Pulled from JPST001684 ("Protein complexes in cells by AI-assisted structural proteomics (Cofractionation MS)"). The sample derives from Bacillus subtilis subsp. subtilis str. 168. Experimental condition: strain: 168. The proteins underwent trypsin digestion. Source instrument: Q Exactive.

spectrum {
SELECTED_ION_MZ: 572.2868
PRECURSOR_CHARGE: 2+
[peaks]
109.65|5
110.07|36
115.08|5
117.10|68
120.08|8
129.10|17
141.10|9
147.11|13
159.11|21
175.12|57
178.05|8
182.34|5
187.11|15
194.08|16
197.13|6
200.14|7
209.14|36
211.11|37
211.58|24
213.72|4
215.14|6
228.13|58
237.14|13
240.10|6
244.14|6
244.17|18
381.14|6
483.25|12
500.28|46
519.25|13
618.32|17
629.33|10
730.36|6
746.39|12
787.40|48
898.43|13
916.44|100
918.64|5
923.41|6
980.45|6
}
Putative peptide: VQEGTEPLDR
ID confidence: 99%
Elemental formula: C47H78N14O19
Theoretical neutral mass: 1142.5568 Da
Error: +2.0 ppm
Share of listed intensity explained: 48%
Taxon: Bacillus subtilis
Observed mass: 1142.559 Da
Ions assigned: 175.12 y1, 500.28 y4, 629.33 y5, 787.40 y7, 916.44 y8, 228.13 b2, 483.25 y4-NH3, 898.43 y8-H2O, 211.11 b2-NH3, 200.14 a2